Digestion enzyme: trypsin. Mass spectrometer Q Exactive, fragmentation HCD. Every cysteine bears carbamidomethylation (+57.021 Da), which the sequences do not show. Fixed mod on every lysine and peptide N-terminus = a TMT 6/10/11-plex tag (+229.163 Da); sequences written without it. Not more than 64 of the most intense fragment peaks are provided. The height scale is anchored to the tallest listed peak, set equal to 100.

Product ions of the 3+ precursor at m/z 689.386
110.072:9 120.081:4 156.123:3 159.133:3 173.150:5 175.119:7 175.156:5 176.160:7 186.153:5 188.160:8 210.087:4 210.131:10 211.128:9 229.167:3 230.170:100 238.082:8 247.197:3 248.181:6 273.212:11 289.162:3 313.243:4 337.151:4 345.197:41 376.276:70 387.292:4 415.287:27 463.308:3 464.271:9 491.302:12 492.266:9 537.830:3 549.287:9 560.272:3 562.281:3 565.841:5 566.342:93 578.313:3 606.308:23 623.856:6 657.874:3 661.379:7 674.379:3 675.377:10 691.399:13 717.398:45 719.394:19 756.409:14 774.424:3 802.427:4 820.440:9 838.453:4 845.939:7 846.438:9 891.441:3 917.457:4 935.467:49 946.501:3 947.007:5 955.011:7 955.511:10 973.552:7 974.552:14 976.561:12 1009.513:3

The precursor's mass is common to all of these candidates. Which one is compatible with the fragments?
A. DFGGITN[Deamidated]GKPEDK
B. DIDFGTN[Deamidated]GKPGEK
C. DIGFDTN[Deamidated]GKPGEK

A - DFGGITN[Deamidated]GKPEDK.

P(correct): 99%
Interpreted peaks:
| m/z | ion |
|---|---|
| 376.276 | y1 |
| 491.302 | y2 |
| 717.398 | y4 |
| 537.830 | y5^2+ |
| 566.342 | y6^2+ |
| 623.856 | y7^2+ |
| 674.379 | y8^2+ |
| 345.197 | b1 |
| 492.266 | b2 |
| 549.287 | b3 |
| 606.308 | b4 |
| 719.394 | b5 |
| 820.440 | b6 |
| 935.467 | b7 |
| 675.377 | b9^2+ |
| 845.939 | b12^2+ |
| 802.427 | b6-H2O |
| 917.457 | b7-H2O |
| 464.271 | a2 |
| 578.313 | a4 |
| 691.399 | a5 |
| 387.292 | internal GK-CO |
| 415.287 | internal GK |
| 120.081 | imm F |
| 230.170 | cleaved tag |
| 846.438 | b12^2+ isotope |